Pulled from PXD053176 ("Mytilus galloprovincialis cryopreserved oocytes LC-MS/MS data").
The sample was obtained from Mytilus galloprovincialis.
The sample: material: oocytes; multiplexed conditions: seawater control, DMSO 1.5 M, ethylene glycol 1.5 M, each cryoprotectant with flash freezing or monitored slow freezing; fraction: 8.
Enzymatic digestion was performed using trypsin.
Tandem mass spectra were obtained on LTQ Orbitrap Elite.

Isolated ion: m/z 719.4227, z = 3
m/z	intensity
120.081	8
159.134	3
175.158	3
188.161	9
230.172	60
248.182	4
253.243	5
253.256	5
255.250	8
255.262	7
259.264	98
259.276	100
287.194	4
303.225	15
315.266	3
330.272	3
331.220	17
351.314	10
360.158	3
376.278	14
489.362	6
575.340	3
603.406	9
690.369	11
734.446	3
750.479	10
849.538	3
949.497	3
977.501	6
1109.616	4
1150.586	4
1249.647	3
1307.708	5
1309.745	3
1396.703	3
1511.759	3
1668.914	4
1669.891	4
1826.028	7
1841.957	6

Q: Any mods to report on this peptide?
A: Yes, the peptide is modified: a TMT 6/10/11-plex tag on the N-terminus, a TMT 6/10/11-plex tag on K5 and a TMT 6/10/11-plex tag on K12.

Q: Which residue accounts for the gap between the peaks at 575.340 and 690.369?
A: The gap is 115.029, which matches aspartate (D), residue mass 115.027.

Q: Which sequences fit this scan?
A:
#1 (+229.16)-TPFDK(+229.16)MEVFNIK(+229.16) [99%]

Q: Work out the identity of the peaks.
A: F immonium = 120.081; whole tag = 230.172; a1+ = 303.225; b1+ = 331.220; PFD internal = 360.158; y1+ = 376.278; y2+ = 489.362; b3+ = 575.340; y3+ = 603.406; b4+ = 690.369; y4+ = 750.479; y5+ = 849.538; PFDK(+229.16)ME internal = 977.501; y7+ = 1109.616; b7+ = 1307.708; y11+ = 1826.028

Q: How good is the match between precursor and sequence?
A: A theoretical m/z of 719.4179 puts the error at +6.6 ppm.

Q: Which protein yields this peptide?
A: Vitellogenin domain-containing protein (MGAL_10B034052, A0A8B6EE10), residues 505 to 516.

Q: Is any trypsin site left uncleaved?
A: Cleavage was missed after K5, for a total of 1.

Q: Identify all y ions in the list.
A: y1, y2, y3, y4, y5, y7 and y11.